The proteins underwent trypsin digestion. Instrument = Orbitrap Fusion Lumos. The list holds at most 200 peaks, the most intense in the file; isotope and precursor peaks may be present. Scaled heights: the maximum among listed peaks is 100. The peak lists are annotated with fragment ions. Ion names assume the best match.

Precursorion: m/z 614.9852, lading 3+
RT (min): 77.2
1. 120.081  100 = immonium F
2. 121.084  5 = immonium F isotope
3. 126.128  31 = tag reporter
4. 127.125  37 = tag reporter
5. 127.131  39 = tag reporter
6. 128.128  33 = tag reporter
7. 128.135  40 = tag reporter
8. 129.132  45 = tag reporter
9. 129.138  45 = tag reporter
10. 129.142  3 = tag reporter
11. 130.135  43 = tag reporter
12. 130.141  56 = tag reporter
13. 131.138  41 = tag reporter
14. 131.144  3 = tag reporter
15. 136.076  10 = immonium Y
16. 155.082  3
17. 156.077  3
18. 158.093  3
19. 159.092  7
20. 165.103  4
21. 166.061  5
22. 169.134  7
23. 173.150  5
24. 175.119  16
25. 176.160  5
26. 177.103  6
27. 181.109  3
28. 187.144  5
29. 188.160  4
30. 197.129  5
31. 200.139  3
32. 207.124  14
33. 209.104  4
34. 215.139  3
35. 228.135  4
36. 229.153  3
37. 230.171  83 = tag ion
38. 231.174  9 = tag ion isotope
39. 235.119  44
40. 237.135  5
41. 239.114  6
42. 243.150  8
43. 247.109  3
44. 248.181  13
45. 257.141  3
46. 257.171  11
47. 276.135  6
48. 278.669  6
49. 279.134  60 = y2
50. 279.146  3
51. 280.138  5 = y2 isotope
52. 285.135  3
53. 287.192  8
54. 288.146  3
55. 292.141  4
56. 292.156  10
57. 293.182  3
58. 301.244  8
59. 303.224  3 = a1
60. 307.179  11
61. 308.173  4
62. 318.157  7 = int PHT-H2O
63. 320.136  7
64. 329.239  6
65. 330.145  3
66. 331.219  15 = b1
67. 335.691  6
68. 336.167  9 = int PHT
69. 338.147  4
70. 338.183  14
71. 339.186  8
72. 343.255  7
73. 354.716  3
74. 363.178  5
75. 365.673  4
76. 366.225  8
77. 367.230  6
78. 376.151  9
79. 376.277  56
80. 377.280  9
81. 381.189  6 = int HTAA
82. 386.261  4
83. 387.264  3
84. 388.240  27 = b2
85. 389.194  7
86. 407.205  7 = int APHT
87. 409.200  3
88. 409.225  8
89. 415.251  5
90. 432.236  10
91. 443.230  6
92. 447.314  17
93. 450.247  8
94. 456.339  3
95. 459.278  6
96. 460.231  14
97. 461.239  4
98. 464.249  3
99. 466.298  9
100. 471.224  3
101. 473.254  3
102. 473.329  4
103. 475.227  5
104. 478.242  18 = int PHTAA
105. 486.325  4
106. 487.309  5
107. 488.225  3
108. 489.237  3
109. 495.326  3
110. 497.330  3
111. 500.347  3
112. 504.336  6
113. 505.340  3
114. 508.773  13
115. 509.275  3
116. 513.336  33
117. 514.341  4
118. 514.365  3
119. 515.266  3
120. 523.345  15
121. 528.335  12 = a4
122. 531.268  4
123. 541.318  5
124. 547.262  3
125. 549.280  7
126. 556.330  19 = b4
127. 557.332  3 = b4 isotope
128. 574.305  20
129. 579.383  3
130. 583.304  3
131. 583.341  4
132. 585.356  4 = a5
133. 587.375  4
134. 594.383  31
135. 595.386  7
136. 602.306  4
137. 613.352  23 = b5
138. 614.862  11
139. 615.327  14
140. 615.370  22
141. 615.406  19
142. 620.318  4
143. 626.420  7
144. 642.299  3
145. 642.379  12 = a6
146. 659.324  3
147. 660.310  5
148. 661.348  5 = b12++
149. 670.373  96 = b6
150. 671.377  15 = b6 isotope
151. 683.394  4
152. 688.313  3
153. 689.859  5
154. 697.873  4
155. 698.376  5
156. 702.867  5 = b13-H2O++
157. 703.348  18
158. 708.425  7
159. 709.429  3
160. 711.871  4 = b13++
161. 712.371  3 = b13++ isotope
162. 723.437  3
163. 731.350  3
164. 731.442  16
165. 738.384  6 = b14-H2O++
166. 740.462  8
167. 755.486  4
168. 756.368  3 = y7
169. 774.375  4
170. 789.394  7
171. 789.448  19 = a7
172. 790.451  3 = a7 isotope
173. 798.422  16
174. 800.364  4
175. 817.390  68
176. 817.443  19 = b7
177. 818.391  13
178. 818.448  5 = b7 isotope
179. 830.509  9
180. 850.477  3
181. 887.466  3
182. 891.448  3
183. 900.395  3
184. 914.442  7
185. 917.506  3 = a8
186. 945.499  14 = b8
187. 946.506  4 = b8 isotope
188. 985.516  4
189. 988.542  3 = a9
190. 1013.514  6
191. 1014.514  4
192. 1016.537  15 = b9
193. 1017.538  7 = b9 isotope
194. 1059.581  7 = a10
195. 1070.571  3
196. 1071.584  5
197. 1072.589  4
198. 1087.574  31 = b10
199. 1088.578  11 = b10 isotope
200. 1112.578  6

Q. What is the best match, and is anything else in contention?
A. (+229.16)-TGPAGGFQAAPHTAAPY
Conf.: very strong

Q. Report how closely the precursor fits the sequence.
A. Since the calculated m/z is 614.9827, the error works out to +4.0 ppm.

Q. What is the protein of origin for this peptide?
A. Rabphilin-3A (Rph3a, P47708), residues 334 to 350.